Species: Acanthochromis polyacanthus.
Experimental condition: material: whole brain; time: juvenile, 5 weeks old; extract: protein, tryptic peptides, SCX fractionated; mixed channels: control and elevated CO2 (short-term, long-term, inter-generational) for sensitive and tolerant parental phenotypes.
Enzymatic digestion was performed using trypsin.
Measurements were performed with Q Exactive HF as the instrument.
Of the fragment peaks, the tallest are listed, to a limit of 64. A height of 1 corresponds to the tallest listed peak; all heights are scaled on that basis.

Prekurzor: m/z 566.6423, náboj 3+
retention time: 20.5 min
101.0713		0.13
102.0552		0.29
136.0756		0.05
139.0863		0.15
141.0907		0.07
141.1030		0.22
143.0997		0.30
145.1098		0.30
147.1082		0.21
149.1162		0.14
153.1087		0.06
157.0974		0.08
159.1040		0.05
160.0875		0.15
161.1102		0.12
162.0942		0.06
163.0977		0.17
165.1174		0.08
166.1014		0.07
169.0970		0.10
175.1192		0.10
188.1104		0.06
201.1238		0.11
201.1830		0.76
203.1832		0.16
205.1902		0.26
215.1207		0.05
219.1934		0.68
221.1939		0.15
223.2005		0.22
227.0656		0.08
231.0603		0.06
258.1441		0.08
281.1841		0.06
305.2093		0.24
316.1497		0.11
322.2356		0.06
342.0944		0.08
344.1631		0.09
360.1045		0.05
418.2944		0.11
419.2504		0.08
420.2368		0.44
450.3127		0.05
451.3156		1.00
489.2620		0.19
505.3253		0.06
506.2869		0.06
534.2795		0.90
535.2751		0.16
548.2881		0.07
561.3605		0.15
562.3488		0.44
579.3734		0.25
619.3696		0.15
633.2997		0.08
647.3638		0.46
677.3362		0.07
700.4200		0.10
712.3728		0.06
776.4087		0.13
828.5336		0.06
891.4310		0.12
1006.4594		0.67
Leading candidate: (+304.21)-DNIEDDLQK(+304.21), very high
Mods: an iTRAQ 8-plex tag on the N-terminus and an iTRAQ 8-plex tag on K9
Elemental formula: C58[13C]14H120N18[15N]2O26
Calculated monoisotopic mass: 1696.9093 Da
Share of listed intensity explained: 45%
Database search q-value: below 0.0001
Source protein: Internexin neuronal intermediate filament protein, alpha b (A0A3Q1F529)
Protein positions: 166-174
Measured neutral mass: 1696.905 Da
Peak identities: Q immonium (101.07) | E immonium (102.06) | cleaved tag (305.21) | internal-EDD (360.10) | b1+ (420.24) | y1+ (451.32) | a2+ (506.29) | b2+ (534.28) | y2-H2O+ (561.36) | y2-NH3+ (562.35) | y2+ (579.37) | a3+ (619.37) | b3+ (647.36) | b4+ (776.41) | b5+ (891.43) | b6+ (1006.46)